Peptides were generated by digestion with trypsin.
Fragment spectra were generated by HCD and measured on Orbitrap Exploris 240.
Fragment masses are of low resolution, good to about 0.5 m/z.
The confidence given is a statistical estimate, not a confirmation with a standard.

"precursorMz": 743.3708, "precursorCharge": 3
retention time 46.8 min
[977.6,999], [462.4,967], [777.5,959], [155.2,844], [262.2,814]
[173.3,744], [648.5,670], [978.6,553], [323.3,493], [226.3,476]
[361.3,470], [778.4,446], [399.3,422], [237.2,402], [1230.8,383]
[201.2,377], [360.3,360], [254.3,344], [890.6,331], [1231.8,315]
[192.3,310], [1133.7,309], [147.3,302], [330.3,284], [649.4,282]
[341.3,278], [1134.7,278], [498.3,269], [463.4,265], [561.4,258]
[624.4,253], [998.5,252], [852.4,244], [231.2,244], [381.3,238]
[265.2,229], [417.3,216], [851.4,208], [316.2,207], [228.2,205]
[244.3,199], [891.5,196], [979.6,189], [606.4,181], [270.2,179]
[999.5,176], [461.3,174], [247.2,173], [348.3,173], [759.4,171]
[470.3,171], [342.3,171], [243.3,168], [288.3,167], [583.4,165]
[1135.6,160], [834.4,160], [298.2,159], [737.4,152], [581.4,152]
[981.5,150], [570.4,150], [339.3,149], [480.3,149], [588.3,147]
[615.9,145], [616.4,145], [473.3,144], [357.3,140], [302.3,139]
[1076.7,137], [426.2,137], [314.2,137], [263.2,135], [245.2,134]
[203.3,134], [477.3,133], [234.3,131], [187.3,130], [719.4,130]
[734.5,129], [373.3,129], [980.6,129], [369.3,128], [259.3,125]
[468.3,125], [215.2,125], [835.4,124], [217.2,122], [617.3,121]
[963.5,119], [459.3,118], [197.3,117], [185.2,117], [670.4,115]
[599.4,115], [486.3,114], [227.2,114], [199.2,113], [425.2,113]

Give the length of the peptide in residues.
Length: 20 residues.

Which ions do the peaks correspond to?
y1: 147.3
a2: 237.2
y2-H2O: 244.3
b2-H2O: 247.2
y2: 262.2
b2: 265.2
b3-H2O: 348.3
y3: 361.3
y4: 462.4
y4 iso1: 463.4
b4-H2O: 477.3
y5: 561.4
b5-H2O: 606.4
y12^2: 615.9
b5: 624.4
y6: 648.5
y6 iso1: 649.4
b6-H2O: 719.4
b6: 737.4
y7-H2O: 759.4
y7: 777.5
y7 iso1: 778.4
b7-NH3 or b15^2: 834.4
b7: 851.4
y8: 890.6
y8 iso1: 891.5
y9: 977.6
y9 iso1: 978.6
b8-NH3: 981.5
b8: 998.5
b8 iso1: 999.5
y10: 1076.7
y11: 1133.7
y11 iso1: 1134.7
y12: 1230.8
y12 iso1: 1231.8

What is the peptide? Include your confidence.
YTTEELNFPGVSIESVTVDK
Reliability: 99%
Also possible: n/a

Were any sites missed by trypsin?
No missed sites.

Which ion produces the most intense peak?
For m/z 977.6, the assignment is y9: the last 9 residues (SIESVTVDK), charge 1+.